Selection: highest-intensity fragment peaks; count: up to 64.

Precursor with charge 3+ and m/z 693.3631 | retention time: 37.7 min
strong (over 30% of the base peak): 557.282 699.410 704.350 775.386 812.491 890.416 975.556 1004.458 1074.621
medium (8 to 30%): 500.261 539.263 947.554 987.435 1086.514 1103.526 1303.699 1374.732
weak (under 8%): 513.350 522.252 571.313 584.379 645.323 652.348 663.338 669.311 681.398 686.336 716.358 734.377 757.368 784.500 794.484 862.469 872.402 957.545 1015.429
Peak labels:
| m/z | ion |
|---|---|
| 500.261 | y4 |
| 557.282 | y5 |
| 584.379 | b6 |
| 652.348 | b12++ |
| 681.398 | b7-H2O |
| 686.336 | y6-H2O |
| 699.410 | b7 |
| 704.350 | y6 |
| 775.386 | y7 |
| 784.500 | a8 |
| 794.484 | b8-H2O |
| 812.491 | b8 |
| 872.402 | y8-H2O |
| 890.416 | y8 |
| 947.554 | a9 |
| 957.545 | b9-H2O |
| 975.556 | b9 |
| 987.435 | y9-NH3 |
| 1004.458 | y9 |
| 1074.621 | b10 |
| 1103.526 | y10 |
| 1303.699 | b12 |
| 1374.732 | b13 |
Candidate: KLASLADLYVNDAFGTAH[Oxidation]R, 0.70
Observed mass: 2077.067 Da

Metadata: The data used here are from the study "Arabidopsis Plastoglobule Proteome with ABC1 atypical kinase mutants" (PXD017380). The sample comes from Arabidopsis thaliana. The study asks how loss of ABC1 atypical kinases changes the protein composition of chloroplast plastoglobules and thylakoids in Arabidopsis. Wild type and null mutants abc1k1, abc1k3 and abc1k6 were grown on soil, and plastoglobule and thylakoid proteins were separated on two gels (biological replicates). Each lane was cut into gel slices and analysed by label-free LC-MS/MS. Sample conditions: strain: Col-0; time: 2.5 weeks growth; medium: soil, 16 hour photoperiod. The proteins were cleaved with trypsin. Instrument for these spectra: Q Exactive.